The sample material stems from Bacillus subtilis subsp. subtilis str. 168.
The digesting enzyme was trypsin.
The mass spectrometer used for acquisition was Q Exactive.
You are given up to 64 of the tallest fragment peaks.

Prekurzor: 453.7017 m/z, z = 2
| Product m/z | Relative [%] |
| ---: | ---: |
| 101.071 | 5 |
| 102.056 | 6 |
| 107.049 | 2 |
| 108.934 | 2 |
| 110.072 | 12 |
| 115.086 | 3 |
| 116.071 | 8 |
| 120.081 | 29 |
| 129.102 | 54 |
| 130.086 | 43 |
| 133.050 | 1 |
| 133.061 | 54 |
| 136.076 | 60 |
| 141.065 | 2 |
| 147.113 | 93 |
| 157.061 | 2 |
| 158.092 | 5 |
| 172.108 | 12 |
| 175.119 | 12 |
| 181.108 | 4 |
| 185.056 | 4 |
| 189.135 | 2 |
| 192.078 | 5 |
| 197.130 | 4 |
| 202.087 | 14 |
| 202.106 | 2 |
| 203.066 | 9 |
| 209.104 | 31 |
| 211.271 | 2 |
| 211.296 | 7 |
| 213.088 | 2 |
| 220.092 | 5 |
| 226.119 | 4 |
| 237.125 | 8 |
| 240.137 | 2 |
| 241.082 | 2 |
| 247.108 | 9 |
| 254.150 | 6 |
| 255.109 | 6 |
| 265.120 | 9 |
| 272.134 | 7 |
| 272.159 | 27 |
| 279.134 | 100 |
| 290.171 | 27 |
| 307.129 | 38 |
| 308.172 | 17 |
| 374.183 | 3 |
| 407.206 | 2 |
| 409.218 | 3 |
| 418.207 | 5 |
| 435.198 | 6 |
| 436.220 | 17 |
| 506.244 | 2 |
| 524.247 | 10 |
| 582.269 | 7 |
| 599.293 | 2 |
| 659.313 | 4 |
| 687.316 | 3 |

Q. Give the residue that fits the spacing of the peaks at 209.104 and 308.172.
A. That is a gap of 99.068, so it matches valine (V) (residue mass 99.068).

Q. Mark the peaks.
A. 133.06 = y1 | 220.09 = y2 | 209.10 = b2 | 308.17 = b3 | 409.22 = b4 | 524.25 = b5 | 687.32 = b6 | 203.07 = y2-NH3 | 506.24 = b5-H2O | 181.11 = a2 | 659.31 = a6 | 110.07 = immonium H | 136.08 = immonium Y

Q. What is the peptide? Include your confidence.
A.
  AHVTDYSN [high, 99%]

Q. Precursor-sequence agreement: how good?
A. Theoretical m/z = 453.7012, thus error = +1.0 ppm.

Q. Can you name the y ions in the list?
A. y1 and y2.

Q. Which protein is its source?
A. Glycerol kinase (glpK, P18157), residues 177 to 184.